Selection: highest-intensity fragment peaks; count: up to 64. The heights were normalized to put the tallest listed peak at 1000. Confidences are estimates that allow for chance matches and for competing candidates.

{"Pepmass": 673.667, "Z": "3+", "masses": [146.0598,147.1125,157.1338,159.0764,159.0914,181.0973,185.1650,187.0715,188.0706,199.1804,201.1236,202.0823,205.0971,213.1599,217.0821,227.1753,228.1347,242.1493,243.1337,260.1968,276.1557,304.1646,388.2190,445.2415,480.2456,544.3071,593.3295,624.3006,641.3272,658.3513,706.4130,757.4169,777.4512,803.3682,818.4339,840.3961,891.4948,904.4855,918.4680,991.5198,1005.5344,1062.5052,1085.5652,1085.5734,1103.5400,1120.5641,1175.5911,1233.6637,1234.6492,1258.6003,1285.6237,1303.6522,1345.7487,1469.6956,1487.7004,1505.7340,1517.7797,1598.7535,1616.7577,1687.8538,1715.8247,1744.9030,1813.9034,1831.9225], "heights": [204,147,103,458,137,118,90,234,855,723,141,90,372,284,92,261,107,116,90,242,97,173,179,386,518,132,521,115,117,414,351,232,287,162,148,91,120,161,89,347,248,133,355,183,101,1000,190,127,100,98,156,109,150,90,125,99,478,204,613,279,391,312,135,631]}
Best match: FGKPGWQSGTGHFTQVVW (prob. 60%)
Peak identities: 304.1646 y2 +VW, 205.0971 b2 +FG, 1616.7577 b15, 1715.8247 b16 +V, 1598.7535 b15-H2O, 159.0914 immonium W

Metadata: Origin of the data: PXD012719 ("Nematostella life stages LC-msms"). Taxon: Nematostella vectensis. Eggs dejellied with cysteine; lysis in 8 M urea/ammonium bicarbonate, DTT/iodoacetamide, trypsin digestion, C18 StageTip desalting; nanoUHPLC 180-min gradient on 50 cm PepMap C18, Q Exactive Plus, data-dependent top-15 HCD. Digestion enzyme: trypsin. Processing: isotope clusters collapsed and converted to charge 1; other peaks left as measured.